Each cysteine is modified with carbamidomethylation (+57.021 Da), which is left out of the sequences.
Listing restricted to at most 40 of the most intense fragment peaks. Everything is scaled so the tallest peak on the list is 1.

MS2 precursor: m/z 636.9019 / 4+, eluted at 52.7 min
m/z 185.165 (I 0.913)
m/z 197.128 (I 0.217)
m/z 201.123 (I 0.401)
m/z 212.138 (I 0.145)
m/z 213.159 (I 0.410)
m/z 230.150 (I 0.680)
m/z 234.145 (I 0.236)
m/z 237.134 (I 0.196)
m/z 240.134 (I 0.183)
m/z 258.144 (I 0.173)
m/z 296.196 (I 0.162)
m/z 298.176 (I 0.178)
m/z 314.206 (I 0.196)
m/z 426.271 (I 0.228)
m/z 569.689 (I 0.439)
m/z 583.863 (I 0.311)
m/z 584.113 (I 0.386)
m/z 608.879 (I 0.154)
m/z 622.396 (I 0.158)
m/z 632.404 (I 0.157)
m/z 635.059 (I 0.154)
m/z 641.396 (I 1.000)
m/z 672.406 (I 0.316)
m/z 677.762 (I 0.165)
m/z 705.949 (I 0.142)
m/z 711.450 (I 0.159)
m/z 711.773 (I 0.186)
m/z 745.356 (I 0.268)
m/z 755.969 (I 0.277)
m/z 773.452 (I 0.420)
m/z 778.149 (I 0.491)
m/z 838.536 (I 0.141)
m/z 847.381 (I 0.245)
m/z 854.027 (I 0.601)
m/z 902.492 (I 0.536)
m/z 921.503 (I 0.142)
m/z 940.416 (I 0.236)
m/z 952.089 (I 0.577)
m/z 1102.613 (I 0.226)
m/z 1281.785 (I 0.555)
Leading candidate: LVTVTKPVPVTKPVTVSRPIVVSK, probability 90%
Monoisotopic mass: 2543.5778 Da
Mass error: +0.3 ppm
Share of listed intensity explained: 69%
Protein: Zinc finger protein 512B (ZNF512B, Q96KM6)
Protein's organism: Homo sapiens
Order not fixed by the main ion series: L1-V2, K6-V8, P9-V10, T11-K12, P13-R18, P19-V22, S23-K24
Labelled peaks:
m/z 185.165 (I 0.913) [a2]
m/z 197.128 (I 0.217) [internal-PV]
m/z 201.123 (I 0.401) [internal-VT]
m/z 212.138 (I 0.145) [internal-TK-H2O]
m/z 213.159 (I 0.410) [b2]
m/z 230.150 (I 0.680) [internal-TK]
m/z 234.145 (I 0.236) [y2]
m/z 237.134 (I 0.196) [?]
m/z 240.134 (I 0.183) [?]
m/z 258.144 (I 0.173) [?]
m/z 296.196 (I 0.162) [b3-H2O]
m/z 298.176 (I 0.178) [internal-PVT]
m/z 314.206 (I 0.196) [b3]
m/z 426.271 (I 0.228) [internal-VTKP]
m/z 569.689 (I 0.439) [y16+++]
m/z 583.863 (I 0.311) [y11-H2O++]
m/z 584.113 (I 0.386) [?]
m/z 608.879 (I 0.154) [?]
m/z 622.396 (I 0.158) [?]
m/z 632.404 (I 0.157) [b12++]
m/z 635.059 (I 0.154) [b18+++]
m/z 641.396 (I 1.000) [y12++]
m/z 672.406 (I 0.316) [?]
m/z 677.762 (I 0.165) [y19+++]
m/z 705.949 (I 0.142) [?]
m/z 711.450 (I 0.159) [y20+++]
m/z 711.773 (I 0.186) [?]
m/z 745.356 (I 0.268) [?]
m/z 755.969 (I 0.277) [y14++]
m/z 773.452 (I 0.420) [?]
m/z 778.149 (I 0.491) [y22+++]
m/z 838.536 (I 0.141) [b8]
m/z 847.381 (I 0.245) [?]
m/z 854.027 (I 0.601) [y16++]
m/z 902.492 (I 0.536) [?]
m/z 921.503 (I 0.142) [?]
m/z 940.416 (I 0.236) [?]
m/z 952.089 (I 0.577) [b18++]
m/z 1102.613 (I 0.226) [?]
m/z 1281.785 (I 0.555) [y12]

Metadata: In terms of species, the sample is from Homo sapiens. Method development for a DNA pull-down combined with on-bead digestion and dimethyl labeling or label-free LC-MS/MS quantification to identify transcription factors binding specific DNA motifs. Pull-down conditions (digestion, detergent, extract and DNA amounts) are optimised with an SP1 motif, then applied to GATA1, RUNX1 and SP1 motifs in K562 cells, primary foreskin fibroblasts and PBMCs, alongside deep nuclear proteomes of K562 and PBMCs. Conditions of this sample: method: label-free. Proteolytic enzyme: trypsin. Peptide fragmentation: HCD.